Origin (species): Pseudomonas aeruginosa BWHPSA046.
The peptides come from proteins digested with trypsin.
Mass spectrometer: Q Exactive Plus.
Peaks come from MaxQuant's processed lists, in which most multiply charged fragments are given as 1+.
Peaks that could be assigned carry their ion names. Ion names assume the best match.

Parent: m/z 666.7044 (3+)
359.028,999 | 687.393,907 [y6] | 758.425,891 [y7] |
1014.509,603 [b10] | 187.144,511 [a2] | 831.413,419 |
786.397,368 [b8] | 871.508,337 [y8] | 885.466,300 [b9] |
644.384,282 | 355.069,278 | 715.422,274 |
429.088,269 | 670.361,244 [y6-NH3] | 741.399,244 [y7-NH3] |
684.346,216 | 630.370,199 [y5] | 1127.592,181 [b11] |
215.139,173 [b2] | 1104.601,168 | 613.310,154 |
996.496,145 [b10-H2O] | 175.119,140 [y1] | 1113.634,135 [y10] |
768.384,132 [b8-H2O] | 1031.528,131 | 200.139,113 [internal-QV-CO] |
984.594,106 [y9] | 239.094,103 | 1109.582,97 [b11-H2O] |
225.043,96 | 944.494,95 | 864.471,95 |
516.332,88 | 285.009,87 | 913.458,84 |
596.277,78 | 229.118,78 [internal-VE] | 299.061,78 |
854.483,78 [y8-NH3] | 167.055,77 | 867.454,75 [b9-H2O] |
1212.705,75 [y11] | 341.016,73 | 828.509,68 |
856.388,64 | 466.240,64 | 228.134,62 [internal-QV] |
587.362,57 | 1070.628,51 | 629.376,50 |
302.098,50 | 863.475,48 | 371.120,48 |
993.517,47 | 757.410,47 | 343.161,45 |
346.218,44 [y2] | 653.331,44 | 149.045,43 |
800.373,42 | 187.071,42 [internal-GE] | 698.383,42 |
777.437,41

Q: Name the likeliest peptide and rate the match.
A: {"TLGEASQVVELLAGNGLK(carb)R": "90%"}

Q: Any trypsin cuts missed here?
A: There are none.

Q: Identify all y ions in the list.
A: y1, y2, y5, y6, y7, y8, y9, y10 and y11.

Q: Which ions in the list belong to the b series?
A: b2, b8, b9, b10 and b11.

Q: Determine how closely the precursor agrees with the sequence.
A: Taking 666.7041 as the calculated m/z, the error equals +0.4 ppm.